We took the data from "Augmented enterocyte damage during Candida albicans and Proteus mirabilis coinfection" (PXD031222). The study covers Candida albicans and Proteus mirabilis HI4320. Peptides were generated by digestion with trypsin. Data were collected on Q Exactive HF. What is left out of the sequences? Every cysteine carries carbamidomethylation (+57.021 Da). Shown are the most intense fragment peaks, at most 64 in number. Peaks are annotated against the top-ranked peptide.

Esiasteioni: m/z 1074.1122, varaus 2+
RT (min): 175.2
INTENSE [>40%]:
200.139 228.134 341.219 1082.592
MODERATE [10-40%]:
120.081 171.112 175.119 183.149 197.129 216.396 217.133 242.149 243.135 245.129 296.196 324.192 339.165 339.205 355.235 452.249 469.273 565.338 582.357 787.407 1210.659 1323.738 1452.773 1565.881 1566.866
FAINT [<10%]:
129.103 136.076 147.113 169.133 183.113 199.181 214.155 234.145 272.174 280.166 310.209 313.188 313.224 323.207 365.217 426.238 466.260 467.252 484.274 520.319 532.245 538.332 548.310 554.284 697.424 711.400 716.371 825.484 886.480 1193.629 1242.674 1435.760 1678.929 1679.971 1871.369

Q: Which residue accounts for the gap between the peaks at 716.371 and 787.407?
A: They sit 71.036 apart, and that matches alanine (A) (residue mass 71.037).

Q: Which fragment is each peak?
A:
175.119	y1
532.245	y4
716.371	y6
787.407	y7
886.480	y8
1082.592	y10
1210.659	y11
1323.738	y12
1452.773	y13
1565.881	y14
1678.929	y15
228.134	b2
341.219	b3
469.273	b4
582.357	b5
484.274	y9-18(2+)
1193.629	y11-17
1435.760	y13-17
323.207	b3-18
324.192	b3-17
452.249	b4-17
565.338	b5-17
200.139	a2
313.224	a3
169.133	int. PV-28
171.112	int. VA
197.129	int. PV
214.155	int. LQ-28
242.149	int. LQ
243.135	int. IE
296.196	int. PVV
339.205	int. LQP
355.235	int. LLQ

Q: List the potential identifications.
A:
1. NLLQLIELQPVVAALNNER, probability 99%

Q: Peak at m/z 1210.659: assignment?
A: Peak m/z 1210.659 -> y11: the last 11 residues (QPVVAALNNER), charge 1+.

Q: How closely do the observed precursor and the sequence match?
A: -0.5 ppm, based on a calculated m/z of 1074.1128.